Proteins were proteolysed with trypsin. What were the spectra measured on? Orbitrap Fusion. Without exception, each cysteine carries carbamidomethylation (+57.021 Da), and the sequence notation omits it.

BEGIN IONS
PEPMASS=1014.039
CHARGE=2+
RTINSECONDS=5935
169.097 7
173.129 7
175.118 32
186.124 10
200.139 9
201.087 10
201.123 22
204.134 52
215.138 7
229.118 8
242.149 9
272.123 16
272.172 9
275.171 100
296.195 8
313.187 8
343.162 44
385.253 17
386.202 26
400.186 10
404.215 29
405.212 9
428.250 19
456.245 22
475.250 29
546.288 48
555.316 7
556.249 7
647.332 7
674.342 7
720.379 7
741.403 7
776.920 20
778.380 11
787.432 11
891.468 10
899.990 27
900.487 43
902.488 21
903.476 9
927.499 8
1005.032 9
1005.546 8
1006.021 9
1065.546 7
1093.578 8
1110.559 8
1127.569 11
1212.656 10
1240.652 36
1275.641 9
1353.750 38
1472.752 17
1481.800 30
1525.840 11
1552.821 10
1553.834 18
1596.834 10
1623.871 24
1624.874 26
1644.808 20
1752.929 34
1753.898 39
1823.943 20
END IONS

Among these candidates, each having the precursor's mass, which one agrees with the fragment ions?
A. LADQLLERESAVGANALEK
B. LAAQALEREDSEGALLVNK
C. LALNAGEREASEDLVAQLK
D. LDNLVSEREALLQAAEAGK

(D)

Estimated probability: 99%
Ions assigned: 204.134 y(2) | 275.171 y(3) | 404.215 y(4) | 475.250 y(5) | 546.288 y(6) | 674.342 y(7) | 787.432 y(8) | 1472.752 y(14) | 899.990 y(17)^2 | 229.118 b(2) | 343.162 b(3) | 456.245 b(4) | 555.316 b(5) | 927.499 b(8) | 1127.569 b(10) | 1240.652 b(11) | 1353.750 b(12) | 1481.800 b(13) | 741.403 b(13)^2 | 1552.821 b(14) | 776.920 b(14)^2 | 1623.871 b(15) | 1752.929 b(16) | 1823.943 b(17) | 186.124 y(2)-18 | 386.202 y(4)-18 | 1553.834 y(15)-18 | 891.468 y(17)-17^2 | 903.476 b(17)-18^2 | 201.123 a(2) | 428.250 a(4) | 1212.656 a(11) | 1005.032 precursor-18^2 | 201.087 internal-EA | 242.149 internal-LQ | 272.123 internal-AAE | 313.187 internal-LQA | 400.186 internal-QAAE | 900.487 y(17)^2 isotope | 1624.874 b(15) isotope